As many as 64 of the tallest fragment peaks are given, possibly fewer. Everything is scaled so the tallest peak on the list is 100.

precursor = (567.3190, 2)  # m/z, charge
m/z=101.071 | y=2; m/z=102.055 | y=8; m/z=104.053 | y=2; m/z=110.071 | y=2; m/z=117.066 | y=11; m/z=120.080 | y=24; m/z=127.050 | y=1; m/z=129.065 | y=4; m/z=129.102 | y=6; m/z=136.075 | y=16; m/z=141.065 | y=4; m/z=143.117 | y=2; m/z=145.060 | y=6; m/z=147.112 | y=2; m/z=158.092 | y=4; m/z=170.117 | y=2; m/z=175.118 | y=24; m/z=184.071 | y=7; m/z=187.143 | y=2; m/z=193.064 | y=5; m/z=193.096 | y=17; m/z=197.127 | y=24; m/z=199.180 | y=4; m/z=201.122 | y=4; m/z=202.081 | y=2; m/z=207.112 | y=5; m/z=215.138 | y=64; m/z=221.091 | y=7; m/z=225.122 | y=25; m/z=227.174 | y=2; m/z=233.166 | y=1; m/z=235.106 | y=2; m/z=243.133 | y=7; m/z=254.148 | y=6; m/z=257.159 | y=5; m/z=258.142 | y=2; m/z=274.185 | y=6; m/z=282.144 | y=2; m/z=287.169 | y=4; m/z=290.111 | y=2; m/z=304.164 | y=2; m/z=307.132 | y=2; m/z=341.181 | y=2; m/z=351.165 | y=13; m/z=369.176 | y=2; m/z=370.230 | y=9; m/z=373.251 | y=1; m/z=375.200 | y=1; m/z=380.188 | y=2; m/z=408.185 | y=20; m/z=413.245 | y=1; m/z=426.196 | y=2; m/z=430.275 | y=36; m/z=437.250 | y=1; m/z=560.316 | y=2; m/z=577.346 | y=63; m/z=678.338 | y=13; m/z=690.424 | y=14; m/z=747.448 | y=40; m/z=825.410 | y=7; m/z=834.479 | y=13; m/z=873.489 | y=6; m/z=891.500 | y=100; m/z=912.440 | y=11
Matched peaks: {"175.118": "y1 +R", "274.185": "y2 +V", "373.251": "y3 +V", "430.275": "y4 +G", "577.346": "y5 +F", "690.424": "y6 +L", "747.448": "y7 +G", "834.479": "y8 +S", "891.500": "y9 +G", "243.133": "b2 +EL", "158.092": "y1-NH3", "257.159": "y2-NH3", "413.245": "y4-NH3", "560.316": "y5-NH3", "873.489": "y9-H2O", "437.250": "y9-H2O^2", "225.122": "b2-H2O", "282.144": "b3-H2O", "369.176": "b4-H2O", "426.196": "b5-H2O", "102.055": "a1", "215.138": "a2", "117.066": "int. GS-CO", "127.050": "int. GS-H2O", "145.060": "int. GS", "184.071": "int. GSG-H2O", "202.081": "int. GSG", "258.142": "int. LGS", "304.164": "int. FGV", "375.200": "int. GLFG", "120.080": "Imm-F"}
Hits:
1. ELGSGLFGVVR (confident)
Modified residues: none | Formula: C51H84N14O15 | Theoretical neutral mass: 1132.6241 Da | Mass error: -0.5 ppm | Bonds covered: 9 of 10 | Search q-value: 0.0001 | Protein: Tyrosine-protein kinase Tec (TEC, P42680) | Position in protein: 375-385 | Organism: Homo sapiens | Stretches of unproven order: E1-L2

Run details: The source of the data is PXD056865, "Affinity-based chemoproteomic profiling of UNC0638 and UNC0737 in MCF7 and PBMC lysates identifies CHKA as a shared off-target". Sample origin: Homo sapiens. Affinity-based chemoproteomics was used to find protein targets of the G9a/GLP inhibitor UNC0638 and its inactive control UNC0737. A biotinylated UNC0638 analogue on streptavidin beads enriched binders from MCF7 or PBMC lysates pre-incubated with DMSO, UNC0638 or UNC0737 as competitors. Experimental condition: strain: peripheral blood mononuclear cells; material: whole cell lysate; extract: affinity pull-down on immobilised UNC0965 (biotinylated UNC0638). enzyme=trypsin. Instrument of acquisition: Q Exactive. Fragments with a clear isotope pattern were recalculated as singly charged ions.